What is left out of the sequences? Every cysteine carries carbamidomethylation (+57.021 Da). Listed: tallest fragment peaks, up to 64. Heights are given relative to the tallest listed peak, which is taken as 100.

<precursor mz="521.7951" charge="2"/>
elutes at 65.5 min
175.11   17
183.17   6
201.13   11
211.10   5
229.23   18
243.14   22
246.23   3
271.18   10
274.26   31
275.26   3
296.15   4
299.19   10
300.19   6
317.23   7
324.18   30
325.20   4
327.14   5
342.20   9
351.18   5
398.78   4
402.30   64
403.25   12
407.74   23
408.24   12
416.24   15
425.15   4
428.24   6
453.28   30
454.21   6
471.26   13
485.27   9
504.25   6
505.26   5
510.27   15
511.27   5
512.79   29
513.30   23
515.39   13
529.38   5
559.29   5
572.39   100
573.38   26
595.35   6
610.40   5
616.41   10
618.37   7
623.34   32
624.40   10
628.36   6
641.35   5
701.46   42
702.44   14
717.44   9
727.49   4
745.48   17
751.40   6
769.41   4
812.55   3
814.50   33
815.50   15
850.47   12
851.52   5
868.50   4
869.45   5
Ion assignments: 175.11 [y1+]; 274.26 [y2+]; 402.30 [y3+]; 515.39 [y4+]; 572.39 [y5+]; 701.46 [y6+]; 814.50 [y7+]; 407.74 [y7++]; 229.23 [b2+]; 342.20 [b3+]; 471.26 [b4+]; 641.35 [b6+]; 769.41 [b7+]; 868.50 [b8+]; 211.10 [b2-H2O+]; 324.18 [b3-H2O+]; 453.28 [b4-H2O+]; 510.27 [b5-H2O+]; 623.34 [b6-H2O+]; 751.40 [b7-H2O+]; 850.47 [b8-H2O+]; 201.13 [a2+]; 512.79 [prec-H2O++]; 403.25 [y3+ iso1]; 454.21 [b4-H2O+ iso1]; 511.27 [b5-H2O+ iso1]; 573.38 [y5+ iso1]; 624.40 [b6-H2O+ iso1]; 702.44 [y6+ iso1]; 815.50 [y7+ iso1]
Interpretation: EVLEGLQVR
Estimated probability: 0.99
Chemical formula: C45H79N13O15
Theoretical neutral mass: 1041.5819 Da
Share of listed intensity explained: 71%
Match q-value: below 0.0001
Protein match: Glycylpeptide N-tetradecanoyltransferase (AB1Y20_011640, A0AB34IHR2)
Residues: 16-24
Organism: Prymnesium parvum
Observed mass: 1041.576 Da
Order taken from the database: E1-V2

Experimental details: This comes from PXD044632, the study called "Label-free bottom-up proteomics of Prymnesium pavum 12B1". Source organism: Prymnesium parvum. Conditions of this sample: strain: 12B1; material: lyophilized cell pellet; extract: tryptic peptides (urea/SDS lysate). Digested with trypsin. Fragmentation by CID; spectra measured on Orbitrap Fusion. Low-resolution MS/MS; allow 0.5 m/z on fragment masses.